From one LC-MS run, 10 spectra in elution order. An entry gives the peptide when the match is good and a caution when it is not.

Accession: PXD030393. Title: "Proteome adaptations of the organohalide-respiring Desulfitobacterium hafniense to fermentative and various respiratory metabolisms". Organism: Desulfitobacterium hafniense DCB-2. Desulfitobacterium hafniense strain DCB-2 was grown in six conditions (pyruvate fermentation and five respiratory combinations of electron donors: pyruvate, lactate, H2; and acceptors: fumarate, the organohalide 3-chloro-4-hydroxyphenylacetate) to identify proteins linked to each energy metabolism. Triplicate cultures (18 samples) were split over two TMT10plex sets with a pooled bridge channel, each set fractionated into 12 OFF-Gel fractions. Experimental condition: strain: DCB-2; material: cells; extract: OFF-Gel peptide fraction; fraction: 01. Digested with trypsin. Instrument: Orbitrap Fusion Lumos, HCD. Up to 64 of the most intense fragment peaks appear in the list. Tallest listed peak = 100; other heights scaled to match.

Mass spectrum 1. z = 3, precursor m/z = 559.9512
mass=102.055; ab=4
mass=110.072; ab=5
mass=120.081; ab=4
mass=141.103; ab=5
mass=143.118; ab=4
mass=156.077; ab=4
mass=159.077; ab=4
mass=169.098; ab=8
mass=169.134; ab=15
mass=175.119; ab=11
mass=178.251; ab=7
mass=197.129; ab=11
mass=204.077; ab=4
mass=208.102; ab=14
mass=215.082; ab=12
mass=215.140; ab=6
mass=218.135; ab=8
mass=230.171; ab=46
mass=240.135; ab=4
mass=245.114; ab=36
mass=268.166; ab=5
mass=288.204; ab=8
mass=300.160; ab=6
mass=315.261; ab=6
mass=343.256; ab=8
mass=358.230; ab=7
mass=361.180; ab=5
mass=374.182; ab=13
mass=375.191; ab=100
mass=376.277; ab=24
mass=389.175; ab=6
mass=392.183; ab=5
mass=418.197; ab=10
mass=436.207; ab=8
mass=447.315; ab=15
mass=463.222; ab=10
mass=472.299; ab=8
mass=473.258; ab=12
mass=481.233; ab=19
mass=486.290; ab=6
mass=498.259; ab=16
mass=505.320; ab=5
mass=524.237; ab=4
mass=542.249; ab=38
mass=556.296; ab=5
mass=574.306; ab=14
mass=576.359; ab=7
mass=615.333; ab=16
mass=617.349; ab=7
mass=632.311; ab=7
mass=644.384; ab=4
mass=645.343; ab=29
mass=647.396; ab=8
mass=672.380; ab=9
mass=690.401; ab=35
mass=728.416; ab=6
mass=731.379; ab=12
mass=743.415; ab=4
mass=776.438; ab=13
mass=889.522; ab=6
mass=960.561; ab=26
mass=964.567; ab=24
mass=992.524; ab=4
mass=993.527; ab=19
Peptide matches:
* (+229.16)-QQEILQEM(+15.99)EER (prob. 90%)
Mods: a TMT 6/10/11-plex tag on the N-terminus and oxidation on M8; Formula: C66[13C]4H117N18[15N]O26S; Bonds covered: 5 of 10; Protein match: Methyl-accepting chemotaxis sensory transducer (Dhaf_2112, B8FS10); Location: 82-92; Taxon: Desulfitobacterium hafniense
Assigned peaks: 102.055: imm(E); 175.119: y1; 208.102: y3-H2O²⁺; 230.171: intact tag; 358.230: b1; 486.290: b2; 615.333: b3; 728.416: b4

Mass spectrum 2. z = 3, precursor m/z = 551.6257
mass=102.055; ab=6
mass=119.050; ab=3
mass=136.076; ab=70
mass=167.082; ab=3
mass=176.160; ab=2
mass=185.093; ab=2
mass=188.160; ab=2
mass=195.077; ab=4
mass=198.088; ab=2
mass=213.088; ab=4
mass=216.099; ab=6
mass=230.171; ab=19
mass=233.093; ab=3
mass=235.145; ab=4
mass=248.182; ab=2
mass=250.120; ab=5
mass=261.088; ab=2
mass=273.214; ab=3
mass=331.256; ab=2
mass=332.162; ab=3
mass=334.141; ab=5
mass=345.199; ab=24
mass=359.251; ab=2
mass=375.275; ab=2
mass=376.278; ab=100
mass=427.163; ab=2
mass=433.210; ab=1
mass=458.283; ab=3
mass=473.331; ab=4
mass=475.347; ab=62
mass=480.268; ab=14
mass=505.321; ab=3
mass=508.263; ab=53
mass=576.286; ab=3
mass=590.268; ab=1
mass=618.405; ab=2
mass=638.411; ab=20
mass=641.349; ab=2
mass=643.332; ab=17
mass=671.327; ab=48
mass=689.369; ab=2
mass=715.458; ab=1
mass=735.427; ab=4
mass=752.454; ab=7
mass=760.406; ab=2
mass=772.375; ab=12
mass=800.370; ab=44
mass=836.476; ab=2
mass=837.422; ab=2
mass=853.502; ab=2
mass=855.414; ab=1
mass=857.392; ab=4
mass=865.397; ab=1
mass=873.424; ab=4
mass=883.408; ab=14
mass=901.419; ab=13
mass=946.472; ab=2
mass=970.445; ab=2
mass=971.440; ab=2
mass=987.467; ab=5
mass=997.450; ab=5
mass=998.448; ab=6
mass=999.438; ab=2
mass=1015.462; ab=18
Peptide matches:
* (+229.16)-DYYETNYVK(+229.16) (prob. 99%)
Mods: a TMT 6/10/11-plex tag on the N-terminus and a TMT 6/10/11-plex tag on K9; Formula: C71[13C]8H115N13[15N]2O23; Bonds covered: 8 of 8; Protein match: Periplasmic solute binding protein (Dhaf_0042, B8FY06); Location: 192-200; Taxon: Desulfitobacterium hafniense
Assigned peaks: 102.055: imm(E); 136.076: imm(Y); 198.088: internal TN-H2O; 216.099: internal TN; 230.171: intact tag; 345.199: b1; 359.251: y1-NH3; 376.278: y1; 475.347: y2; 480.268: a2; 508.263: b2; 638.411: y3; 643.332: a3; 671.327: b3; 735.427: y4-NH3; 752.454: y4; 772.375: a4; 800.370: b4; 836.476: y5-NH3; 853.502: y5; 873.424: a5; 883.408: b5-H2O; 901.419: b5; 987.467: a6; 997.450: b6-H2O; 998.448: b6-H2O+i; 1015.462: b6

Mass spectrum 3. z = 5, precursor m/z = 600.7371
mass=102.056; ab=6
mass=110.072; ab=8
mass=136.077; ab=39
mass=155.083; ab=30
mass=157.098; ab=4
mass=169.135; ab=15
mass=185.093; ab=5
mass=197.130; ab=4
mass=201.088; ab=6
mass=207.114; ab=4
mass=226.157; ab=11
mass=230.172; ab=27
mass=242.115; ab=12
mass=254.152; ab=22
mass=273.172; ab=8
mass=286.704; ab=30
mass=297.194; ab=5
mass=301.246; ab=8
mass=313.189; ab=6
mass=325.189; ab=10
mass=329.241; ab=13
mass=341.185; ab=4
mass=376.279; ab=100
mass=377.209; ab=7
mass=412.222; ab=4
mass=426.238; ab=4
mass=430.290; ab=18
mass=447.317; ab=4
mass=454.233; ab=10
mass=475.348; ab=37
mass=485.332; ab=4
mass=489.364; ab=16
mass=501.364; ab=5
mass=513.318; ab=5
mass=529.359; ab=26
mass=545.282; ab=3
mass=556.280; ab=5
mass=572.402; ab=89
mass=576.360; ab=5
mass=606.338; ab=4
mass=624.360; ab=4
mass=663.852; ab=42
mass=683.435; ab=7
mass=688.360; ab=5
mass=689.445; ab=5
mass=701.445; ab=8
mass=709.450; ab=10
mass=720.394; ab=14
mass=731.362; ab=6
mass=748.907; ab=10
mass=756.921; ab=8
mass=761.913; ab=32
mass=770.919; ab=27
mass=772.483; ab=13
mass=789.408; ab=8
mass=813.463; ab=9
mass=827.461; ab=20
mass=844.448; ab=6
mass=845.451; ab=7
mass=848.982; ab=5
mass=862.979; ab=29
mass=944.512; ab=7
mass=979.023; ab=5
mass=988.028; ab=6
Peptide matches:
* (+229.16)-VTVPAQDRDDLTLAYSPGVAEPVK(+229.16) (prob. 99%)
Mods: a TMT 6/10/11-plex tag on the N-terminus and a TMT 6/10/11-plex tag on K24; Formula: C128[13C]8H221N31[15N]2O42; Bonds covered: 16 of 23; Protein match: Malate dehydrogenase (Oxaloacetate-decarboxylating) (NADP(+)) (Dhaf_3085, B8G047); Location: 26-49; Taxon: Desulfitobacterium hafniense
Assigned peaks: 102.056: imm(E); 136.077: imm(Y); 155.083: internal PG; 157.098: internal GV; 169.135: internal VP-CO; 185.093: internal SP; 197.130: internal VP; 201.088: internal AE; 230.172: intact tag; 242.115: internal SPG; 254.152: internal PGV; 286.704: y3²⁺; 301.246: a1; 325.189: internal PGVA; 329.241: b1; 341.185: internal SPGV; 376.279: y1; 430.290: b2; 454.233: internal PGVAE; 475.348: y2; 501.364: a3; 513.318: y8²⁺; 529.359: b3; 572.402: y3; 606.338: b9²⁺; 663.852: b10²⁺; 683.435: y4-H2O; 701.445: y4; 720.394: b11²⁺; 761.913: b12-H2O²⁺; 770.919: b12²⁺; 772.483: y5; 827.461: b13²⁺; 862.979: b14²⁺; 944.512: b15²⁺; 979.023: b16-H2O²⁺; 988.028: b16²⁺

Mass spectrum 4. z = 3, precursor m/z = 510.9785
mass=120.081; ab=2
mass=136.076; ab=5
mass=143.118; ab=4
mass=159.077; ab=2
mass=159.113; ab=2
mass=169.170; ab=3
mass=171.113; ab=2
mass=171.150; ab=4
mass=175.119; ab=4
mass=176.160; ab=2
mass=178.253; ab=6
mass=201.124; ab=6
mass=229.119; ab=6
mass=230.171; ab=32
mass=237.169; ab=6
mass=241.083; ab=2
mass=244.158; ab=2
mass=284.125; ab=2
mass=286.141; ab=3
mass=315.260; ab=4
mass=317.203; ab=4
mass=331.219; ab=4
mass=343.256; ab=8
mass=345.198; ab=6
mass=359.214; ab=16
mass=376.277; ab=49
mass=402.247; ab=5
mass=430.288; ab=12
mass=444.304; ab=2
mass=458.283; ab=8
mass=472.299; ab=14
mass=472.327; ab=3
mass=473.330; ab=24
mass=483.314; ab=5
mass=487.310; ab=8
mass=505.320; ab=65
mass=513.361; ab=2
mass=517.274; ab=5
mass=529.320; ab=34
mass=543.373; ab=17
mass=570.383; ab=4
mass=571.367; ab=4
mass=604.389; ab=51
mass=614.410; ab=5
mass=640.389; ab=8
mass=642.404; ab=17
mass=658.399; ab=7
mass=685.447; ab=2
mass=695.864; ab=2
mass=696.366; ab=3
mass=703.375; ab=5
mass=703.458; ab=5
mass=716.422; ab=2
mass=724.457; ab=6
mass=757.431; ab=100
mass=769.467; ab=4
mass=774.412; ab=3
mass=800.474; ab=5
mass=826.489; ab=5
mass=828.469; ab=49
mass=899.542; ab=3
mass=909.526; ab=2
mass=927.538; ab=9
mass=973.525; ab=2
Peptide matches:
* (+229.16)-ELGLDAVVEK(+229.16) (prob. 99%)
Mods: a TMT 6/10/11-plex tag on the N-terminus and a TMT 6/10/11-plex tag on K10; Formula: C63[13C]8H121N13[15N]2O21; Bonds covered: 9 of 9; Protein match: Redox-active disulfide protein 2 (Dhaf_1221, B8G163); Location: 26-35; Taxon: Desulfitobacterium hafniense
Assigned peaks: 143.118: internal LG-CO; 171.113: internal LG; 201.124: internal LD-CO; 229.119: internal LD; 230.171: intact tag; 244.158: y2-H2O²⁺; 286.141: internal GLD; 331.219: a1; 359.214: b1; 376.277: y1; 444.304: a2; 472.299: b2; 487.310: y2-H2O; 505.320: y2; 529.320: b3; 604.389: y3; 614.410: a4; 642.404: b4; 685.447: y4-H2O; 703.458: y4; 757.431: b5; 800.474: a6; 828.469: b6; 899.542: a7; 909.526: b7-H2O; 927.538: b7
Probable co-eluting peptide: (+229.16)-SLLPEGM(+15.99)QEEVLPK(+229.16) (4+), giving 430.288: b2; 473.330: y2; 543.373: b3; 769.467: b5; 826.489: b6; 973.525: b7

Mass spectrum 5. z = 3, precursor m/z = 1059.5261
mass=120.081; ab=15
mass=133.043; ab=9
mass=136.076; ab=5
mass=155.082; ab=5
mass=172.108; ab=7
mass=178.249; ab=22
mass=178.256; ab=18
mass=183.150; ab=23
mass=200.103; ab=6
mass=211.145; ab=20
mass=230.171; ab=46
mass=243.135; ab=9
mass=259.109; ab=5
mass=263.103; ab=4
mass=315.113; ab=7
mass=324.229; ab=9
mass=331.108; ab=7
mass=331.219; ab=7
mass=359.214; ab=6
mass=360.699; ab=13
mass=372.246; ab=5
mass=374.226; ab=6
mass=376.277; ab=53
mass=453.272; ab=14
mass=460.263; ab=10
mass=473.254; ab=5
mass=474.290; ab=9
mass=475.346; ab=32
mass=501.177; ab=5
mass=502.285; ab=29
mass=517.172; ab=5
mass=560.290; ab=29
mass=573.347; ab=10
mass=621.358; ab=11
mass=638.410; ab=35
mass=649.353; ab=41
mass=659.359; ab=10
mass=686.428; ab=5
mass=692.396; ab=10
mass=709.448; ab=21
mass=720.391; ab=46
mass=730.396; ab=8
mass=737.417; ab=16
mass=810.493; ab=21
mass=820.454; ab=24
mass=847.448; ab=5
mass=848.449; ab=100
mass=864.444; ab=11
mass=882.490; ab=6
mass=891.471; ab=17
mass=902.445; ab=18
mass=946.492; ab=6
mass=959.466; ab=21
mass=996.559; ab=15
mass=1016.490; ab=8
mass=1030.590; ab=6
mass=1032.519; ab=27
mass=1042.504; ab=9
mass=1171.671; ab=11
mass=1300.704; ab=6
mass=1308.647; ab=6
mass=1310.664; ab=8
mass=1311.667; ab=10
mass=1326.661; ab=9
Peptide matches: unidentified

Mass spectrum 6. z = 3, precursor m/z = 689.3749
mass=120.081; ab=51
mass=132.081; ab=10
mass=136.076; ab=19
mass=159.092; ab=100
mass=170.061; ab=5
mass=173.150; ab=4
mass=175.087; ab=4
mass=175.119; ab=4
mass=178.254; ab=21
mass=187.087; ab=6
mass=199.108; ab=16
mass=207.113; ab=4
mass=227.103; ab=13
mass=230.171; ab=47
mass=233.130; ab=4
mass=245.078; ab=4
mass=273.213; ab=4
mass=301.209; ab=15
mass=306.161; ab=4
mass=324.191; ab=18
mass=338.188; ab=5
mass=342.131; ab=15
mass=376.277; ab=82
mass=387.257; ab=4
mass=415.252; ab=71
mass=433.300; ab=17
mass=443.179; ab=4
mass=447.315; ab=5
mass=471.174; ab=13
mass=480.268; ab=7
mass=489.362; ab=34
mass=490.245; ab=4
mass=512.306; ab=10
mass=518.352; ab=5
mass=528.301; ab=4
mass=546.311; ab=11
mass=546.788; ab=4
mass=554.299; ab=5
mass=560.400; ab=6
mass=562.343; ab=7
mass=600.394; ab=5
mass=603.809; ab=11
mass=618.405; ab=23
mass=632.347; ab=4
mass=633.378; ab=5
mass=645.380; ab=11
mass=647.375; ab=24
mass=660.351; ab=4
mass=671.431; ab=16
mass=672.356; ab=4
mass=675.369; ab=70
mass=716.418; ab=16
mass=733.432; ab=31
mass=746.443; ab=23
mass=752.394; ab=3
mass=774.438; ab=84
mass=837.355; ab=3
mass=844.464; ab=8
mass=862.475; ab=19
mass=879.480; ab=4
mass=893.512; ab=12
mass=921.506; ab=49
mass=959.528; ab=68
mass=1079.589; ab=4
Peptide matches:
* (+229.16)-ANPYVFWPEDEIK(+229.16) (prob. 99%)
Mods: a TMT 6/10/11-plex tag on the N-terminus and a TMT 6/10/11-plex tag on K13; Formula: C93[13C]8H146N18[15N]2O26; Bonds covered: 12 of 12; Protein match: Sulfite reductase, dissimilatory-type alpha subunit (Dhaf_0252, B8G0Q1); Location: 384-396; Taxon: Desulfitobacterium hafniense
Assigned peaks: 120.081: imm(F); 136.076: imm(Y); 159.092: imm(W); 199.108: internal PE-CO; 227.103: internal PE; 230.171: intact tag; 245.078: internal ED; 273.213: a1; 301.209: b1; 342.131: internal PED; 376.277: y1; 387.257: a2; 415.252: b2; 471.174: internal PEDE; 480.268: y6²⁺; 489.362: y2; 512.306: b3; 600.394: y3-H2O; 618.405: y3; 647.375: a4; 675.369: b4; 733.432: y4; 746.443: a5; 774.438: b5; 844.464: y5-H2O; 862.475: y5; 893.512: a6; 921.506: b6; 959.528: y6

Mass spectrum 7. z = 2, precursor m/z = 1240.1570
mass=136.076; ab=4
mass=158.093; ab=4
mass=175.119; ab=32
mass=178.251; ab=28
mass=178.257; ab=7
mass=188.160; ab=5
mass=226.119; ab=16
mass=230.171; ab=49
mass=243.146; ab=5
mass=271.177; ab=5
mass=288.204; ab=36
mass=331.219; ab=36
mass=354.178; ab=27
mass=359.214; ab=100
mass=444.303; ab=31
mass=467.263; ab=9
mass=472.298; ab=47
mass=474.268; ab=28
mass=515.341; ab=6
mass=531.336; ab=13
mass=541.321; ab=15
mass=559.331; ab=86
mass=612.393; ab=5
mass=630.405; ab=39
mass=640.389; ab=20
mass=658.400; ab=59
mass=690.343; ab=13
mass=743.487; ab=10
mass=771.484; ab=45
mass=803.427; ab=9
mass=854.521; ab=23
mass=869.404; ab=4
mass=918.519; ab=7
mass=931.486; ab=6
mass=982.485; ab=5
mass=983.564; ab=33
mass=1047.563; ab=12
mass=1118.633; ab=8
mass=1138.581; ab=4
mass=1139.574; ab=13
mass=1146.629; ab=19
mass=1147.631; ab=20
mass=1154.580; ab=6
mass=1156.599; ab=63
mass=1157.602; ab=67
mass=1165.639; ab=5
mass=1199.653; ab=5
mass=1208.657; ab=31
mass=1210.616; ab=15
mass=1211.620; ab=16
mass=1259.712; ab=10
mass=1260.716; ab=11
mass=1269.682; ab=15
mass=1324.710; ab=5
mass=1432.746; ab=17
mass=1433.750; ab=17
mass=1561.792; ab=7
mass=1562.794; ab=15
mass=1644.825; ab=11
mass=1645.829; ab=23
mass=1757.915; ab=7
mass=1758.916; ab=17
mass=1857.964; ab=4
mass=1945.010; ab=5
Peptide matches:
* (+229.16)-EISVLM(+15.99)EYLPQQLSEGEIR (prob. 99%)
Mods: a TMT 6/10/11-plex tag on the N-terminus and oxidation on M6; Formula: C106[13C]4H180N25[15N]O36S; Bonds covered: 15 of 18; Protein match: GatB/YqeY domain-containing protein (Dhaf_4291, B8FUM6); Location: 84-102; Taxon: Desulfitobacterium hafniense
Assigned peaks: 136.076: imm(Y); 158.093: y1-NH3; 175.119: y1; 226.119: internal PQ; 230.171: intact tag; 271.177: y2-NH3; 288.204: y2; 331.219: a1; 354.178: internal PQQ; 359.214: b1; 444.303: a2; 467.263: internal LPQQ; 472.298: b2; 474.268: y4; 531.336: a3; 541.321: b3-H2O; 559.331: b3; 630.405: a4; 640.389: b4-H2O; 658.400: b4; 690.343: y6; 743.487: a5; 771.484: b5; 803.427: y7; 854.521: b6-CH4SO; 918.519: b6; 931.486: y8; 983.564: b7-CH4SO; 1047.563: b7; 1138.581: y10-H2O; 1139.574: y10-NH3; 1146.629: b8-CH4SO; 1147.631: b8-CH4SO+i; 1156.599: y10; 1157.602: y10+i; 1210.616: b8; 1211.620: b8+i; 1259.712: b9-CH4SO; 1260.716: b9-CH4SO+i; 1269.682: y11; 1432.746: y12; 1433.750: y12+i; 1561.792: y13; 1644.825: y14-CH4SO; 1757.915: y15-CH4SO

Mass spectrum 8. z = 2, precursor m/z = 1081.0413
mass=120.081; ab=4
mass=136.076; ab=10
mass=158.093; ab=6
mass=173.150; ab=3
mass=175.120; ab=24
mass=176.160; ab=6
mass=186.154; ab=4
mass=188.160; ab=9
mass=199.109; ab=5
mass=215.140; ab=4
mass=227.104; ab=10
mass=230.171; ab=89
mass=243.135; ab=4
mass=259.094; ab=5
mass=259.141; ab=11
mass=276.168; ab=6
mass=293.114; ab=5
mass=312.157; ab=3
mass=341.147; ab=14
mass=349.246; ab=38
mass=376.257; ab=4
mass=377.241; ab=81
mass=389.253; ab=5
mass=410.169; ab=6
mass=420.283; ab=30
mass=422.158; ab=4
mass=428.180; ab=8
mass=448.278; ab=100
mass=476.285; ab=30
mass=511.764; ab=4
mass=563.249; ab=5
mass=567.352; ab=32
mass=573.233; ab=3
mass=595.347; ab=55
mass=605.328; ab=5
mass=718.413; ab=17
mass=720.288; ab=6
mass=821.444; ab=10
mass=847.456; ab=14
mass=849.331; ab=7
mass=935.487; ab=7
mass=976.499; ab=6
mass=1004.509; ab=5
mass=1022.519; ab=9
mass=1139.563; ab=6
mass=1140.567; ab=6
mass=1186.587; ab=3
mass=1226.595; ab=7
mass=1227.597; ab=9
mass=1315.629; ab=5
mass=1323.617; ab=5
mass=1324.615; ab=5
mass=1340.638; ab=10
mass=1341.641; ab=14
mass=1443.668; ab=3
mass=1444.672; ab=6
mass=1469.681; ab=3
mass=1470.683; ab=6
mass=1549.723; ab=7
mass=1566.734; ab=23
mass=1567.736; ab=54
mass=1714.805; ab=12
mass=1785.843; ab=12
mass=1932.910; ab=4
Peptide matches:
* (+229.16)-FAFPENSYEELESLTR (prob. 99%)
Mods: a TMT 6/10/11-plex tag on the N-terminus; Formula: C95[13C]4H146N21[15N]O32; Bonds covered: 15 of 15; Protein match: Serine--tRNA ligase (serS, B8FXX3); Location: 287-302; Taxon: Desulfitobacterium hafniense
Assigned peaks: 120.081: imm(F); 136.076: imm(Y); 158.093: y1-NH3; 175.120: y1; 199.109: internal PE-CO; 215.140: internal LT; 227.104: internal PE; 230.171: intact tag; 243.135: internal EL; 259.094: internal EE; 259.141: y2-NH3; 276.168: y2; 293.114: internal YE; 341.147: internal PEN; 349.246: a1; 377.241: b1; 389.253: y3; 420.283: a2; 422.158: internal YEE; 428.180: internal PENS; 448.278: b2; 476.285: y4; 567.352: a3; 595.347: b3; 605.328: y5; 718.413: y6; 720.288: internal PENSYE; 821.444: b5; 847.456: y7; 935.487: b6; 976.499: y8; 1004.509: b7-H2O; 1022.519: b7; 1139.563: y9; 1140.567: y9+i; 1226.595: y10; 1227.597: y10+i; 1323.617: y11-NH3; 1324.615: y11-NH3+i; 1340.638: y11; 1341.641: y11+i; 1443.668: b10; 1469.681: y12; 1549.723: y13-NH3; 1566.734: y13

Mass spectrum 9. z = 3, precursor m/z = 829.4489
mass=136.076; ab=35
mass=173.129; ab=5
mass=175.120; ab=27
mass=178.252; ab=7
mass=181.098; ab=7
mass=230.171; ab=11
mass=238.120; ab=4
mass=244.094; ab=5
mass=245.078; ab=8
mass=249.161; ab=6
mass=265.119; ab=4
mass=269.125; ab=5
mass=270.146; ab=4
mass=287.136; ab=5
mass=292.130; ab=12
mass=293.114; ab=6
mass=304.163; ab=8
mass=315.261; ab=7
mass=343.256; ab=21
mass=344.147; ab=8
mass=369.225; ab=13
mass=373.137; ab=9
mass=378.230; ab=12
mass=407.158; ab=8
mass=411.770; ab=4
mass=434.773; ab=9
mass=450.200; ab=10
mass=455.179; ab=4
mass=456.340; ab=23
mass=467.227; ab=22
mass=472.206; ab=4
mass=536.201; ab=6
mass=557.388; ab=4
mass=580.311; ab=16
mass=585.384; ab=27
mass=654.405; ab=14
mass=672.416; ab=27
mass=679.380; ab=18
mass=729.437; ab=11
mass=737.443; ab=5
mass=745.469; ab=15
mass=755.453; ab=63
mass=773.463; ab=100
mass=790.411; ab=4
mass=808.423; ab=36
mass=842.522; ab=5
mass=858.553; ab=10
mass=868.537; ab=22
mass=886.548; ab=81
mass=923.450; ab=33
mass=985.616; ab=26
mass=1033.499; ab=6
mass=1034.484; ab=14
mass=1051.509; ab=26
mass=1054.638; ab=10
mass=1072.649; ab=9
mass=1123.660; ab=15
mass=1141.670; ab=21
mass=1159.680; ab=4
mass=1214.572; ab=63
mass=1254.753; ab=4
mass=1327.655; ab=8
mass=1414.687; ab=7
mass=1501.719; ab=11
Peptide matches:
* (+229.16)-LIESTLVSSIYQDEVIYER (prob. 99%)
Mods: a TMT 6/10/11-plex tag on the N-terminus; Formula: C109[13C]4H181N24[15N]O37; Bonds covered: 18 of 18; Protein match: CTP synthase (pyrG, Q24MK9); Location: 440-458; Taxon: Desulfitobacterium hafniense
Assigned peaks: 136.076: imm(Y); 175.120: y1; 230.171: intact tag; 244.094: internal QD; 245.078: internal DE; 265.119: internal YE-CO; 287.136: y2-NH3; 292.130: internal YQ; 293.114: internal YE; 304.163: y2; 315.261: a1; 343.256: b1; 344.147: internal DEV; 373.137: internal QDE; 407.158: internal YQD; 450.200: y3-NH3; 456.340: b2; 467.227: y3; 472.206: internal QDEV; 536.201: internal YQDE; 557.388: a3; 580.311: y4; 585.384: b3; 654.405: b4-H2O; 672.416: b4; 679.380: y5; 745.469: a5; 755.453: b5-H2O; 773.463: b5; 790.411: y6-H2O; 808.423: y6; 858.553: a6; 868.537: b6-H2O; 886.548: b6; 923.450: y7; 985.616: b7; 1033.499: y8-H2O; 1034.484: y8-NH3; 1051.509: y8; 1054.638: b8-H2O; 1072.649: b8; 1141.670: b9-H2O; 1159.680: b9; 1214.572: y9; 1254.753: b10-H2O; 1327.655: y10; 1414.687: y11; 1501.719: y12

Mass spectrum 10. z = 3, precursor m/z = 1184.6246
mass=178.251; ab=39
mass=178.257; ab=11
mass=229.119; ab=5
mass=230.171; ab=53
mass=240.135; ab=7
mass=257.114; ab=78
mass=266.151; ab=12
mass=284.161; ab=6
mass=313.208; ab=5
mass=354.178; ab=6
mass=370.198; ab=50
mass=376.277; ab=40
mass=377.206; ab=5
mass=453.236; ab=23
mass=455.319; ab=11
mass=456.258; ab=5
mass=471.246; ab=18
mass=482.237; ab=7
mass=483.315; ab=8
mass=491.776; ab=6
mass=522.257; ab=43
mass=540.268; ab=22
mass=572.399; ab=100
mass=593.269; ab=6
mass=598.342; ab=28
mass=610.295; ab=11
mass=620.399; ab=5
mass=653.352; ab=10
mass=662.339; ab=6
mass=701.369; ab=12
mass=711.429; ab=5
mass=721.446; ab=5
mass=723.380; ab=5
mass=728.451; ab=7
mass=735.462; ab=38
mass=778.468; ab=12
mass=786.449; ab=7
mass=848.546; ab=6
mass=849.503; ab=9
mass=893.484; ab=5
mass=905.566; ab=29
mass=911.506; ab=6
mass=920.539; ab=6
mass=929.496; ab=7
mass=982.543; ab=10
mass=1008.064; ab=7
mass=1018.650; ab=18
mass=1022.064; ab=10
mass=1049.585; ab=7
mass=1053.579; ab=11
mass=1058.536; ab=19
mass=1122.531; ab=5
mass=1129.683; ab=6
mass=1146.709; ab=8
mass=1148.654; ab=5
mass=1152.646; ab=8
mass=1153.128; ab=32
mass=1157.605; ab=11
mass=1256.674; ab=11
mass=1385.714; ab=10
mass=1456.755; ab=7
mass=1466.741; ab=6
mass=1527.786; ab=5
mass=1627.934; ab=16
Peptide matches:
* (+229.16)-DLENPLAAVQM(+15.99)GLIYVNPEGPNGQPSVLASGR (prob. 60%)
Assigned peaks: 230.171: intact tag; 701.369: b4; 786.449: y8; 911.506: b6; 982.543: b7; 1053.579: b8; 1152.646: b9